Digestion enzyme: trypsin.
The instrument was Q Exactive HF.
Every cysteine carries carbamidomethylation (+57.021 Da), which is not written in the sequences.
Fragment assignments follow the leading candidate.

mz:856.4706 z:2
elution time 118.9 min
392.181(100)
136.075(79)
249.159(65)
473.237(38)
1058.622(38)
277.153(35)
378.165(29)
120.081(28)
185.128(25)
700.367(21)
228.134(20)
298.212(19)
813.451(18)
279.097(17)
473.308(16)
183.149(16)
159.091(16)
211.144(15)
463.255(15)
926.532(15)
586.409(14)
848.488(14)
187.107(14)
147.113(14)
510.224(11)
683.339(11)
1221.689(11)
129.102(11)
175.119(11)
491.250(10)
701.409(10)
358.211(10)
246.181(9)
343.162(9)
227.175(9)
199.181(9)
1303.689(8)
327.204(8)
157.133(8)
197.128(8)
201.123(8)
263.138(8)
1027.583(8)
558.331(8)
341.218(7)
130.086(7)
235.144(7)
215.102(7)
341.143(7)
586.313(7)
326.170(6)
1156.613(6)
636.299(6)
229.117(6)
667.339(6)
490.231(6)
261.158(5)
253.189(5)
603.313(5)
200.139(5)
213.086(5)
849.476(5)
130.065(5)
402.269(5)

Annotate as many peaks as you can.
y1 +K (147.113); y2 +V (246.181); y4 +NI (473.308); y7 +FDI (848.488); y9 +PL (1058.622); y10 +Y (1221.689); b2 +LY (277.153); b3 +D (392.181); b4 +V (491.250); y1-H2O (129.102); y1-NH3 (130.086); b4-H2O (473.237); b5-H2O (636.299); a2 (249.159); a4 (463.255); PL-CO internal (183.149); DV-CO internal (187.107); IN-CO internal (200.139); DI-CO internal (201.123); PL internal (211.144); DV internal (215.102); IN internal (228.134); DI internal (229.117); VY-CO internal (235.144); LF internal (261.158); VY internal (263.138); YD internal (279.097); NIV internal (327.204); INI internal (341.218); DIN internal (343.162); PLF internal (358.211); YDV internal (378.165); FDIN internal (490.231); PLFDIN internal (700.367); imm F (120.081); imm Y (136.075)

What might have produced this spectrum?
  LYDVYPLFDINIVK [very strong]

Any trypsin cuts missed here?
Count: 0.

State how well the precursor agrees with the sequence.
+2.0 ppm, based on a calculated m/z of 856.4689.

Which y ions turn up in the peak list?
y1, y2, y4, y7, y9 and y10.

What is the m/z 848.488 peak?
m/z 848.488 is labelled y7, which refers to the last 7 residues (FDINIVK), charge 1+.